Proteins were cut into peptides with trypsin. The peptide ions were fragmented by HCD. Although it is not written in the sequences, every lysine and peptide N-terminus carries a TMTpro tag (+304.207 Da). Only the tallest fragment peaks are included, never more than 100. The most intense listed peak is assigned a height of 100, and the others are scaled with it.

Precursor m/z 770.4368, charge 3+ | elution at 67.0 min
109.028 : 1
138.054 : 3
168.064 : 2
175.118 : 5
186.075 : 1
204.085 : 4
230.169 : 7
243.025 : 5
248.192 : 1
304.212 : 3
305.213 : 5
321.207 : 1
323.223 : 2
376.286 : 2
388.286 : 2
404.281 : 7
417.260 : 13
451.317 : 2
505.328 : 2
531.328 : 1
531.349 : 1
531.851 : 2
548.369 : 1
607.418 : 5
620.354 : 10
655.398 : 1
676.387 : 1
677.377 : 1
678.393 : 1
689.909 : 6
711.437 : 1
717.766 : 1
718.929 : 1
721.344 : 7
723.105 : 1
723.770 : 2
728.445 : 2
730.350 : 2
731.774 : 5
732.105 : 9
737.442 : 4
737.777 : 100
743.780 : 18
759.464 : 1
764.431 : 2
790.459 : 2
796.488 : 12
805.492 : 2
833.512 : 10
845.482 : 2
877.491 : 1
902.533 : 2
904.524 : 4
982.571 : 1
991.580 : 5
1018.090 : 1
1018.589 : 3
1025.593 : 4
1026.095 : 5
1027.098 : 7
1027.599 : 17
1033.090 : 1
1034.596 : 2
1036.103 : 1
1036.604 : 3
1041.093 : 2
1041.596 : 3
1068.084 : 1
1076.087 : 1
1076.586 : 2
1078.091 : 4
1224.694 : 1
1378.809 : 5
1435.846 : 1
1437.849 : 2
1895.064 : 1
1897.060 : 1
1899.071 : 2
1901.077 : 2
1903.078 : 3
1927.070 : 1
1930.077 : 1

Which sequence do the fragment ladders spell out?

The 3+ precursor ion, m/z 770.4368, has neutral mass 2308.289 Da.

y ladder from the C-terminus, baseline water + proton = 19.018:
y1 175.118: +156.100 = R
y2 607.418: +432.300 = K(+304.21)
y4 833.512: +226.094 = possibly E + P (order not shown)
Subtracting the last y ion from MH+: 1475.78 = a gap, left open

b series, N-terminal end first, starting from the mass of a proton (1.007):
b1 404.281: +403.274 = V with the terminal +304.21
b2 505.328: +101.047 = T
b3 620.354: +115.026 = D
b4 677.377: +57.023 = G
b5 790.459: +113.082 = L/I
b6 877.491: +87.032 = S

Given the precursor mass, the b ion at 877.491 and the y ion at 833.512 break bonds that are 599.30 apart: a gap, left open

Together the steps give VTDGLS[gap 599.30][gap 226.094]KR, with each open stretch written as its mass. Mass does not tell L from I, so L stands for either.

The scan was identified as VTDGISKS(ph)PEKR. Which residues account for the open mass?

599.30 Da is K(tmtpro)S(ph), whose residues add up to 599.300.
226.094 Da is PE, whose residues add up to 226.095.
Whole peptide: calculated 2308.297 Da, measured 2308.289.

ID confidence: almost certain
Assignments: 175.118 -> y1 | 607.418 -> y2 | 304.212 -> y2^2+ | 833.512 -> y4 | 417.260 -> y4^2+ | 845.482 -> y9^2+ | 404.281 -> b1 | 505.328 -> b2 | 620.354 -> b3 | 677.377 -> b4 | 790.459 -> b5 | 877.491 -> b6 | 655.398 -> b7^2+ | 902.533 -> y5-98 | 711.437 -> y7-98^2+ | 796.488 -> y9-98^2+ | 904.524 -> y11-98^2+ | 1378.809 -> b8-98 | 689.909 -> b8-98^2+ | 376.286 -> a1 | 737.777 -> parent-98^3+ | 764.431 -> parent-18^3+ | 305.213 -> tag ion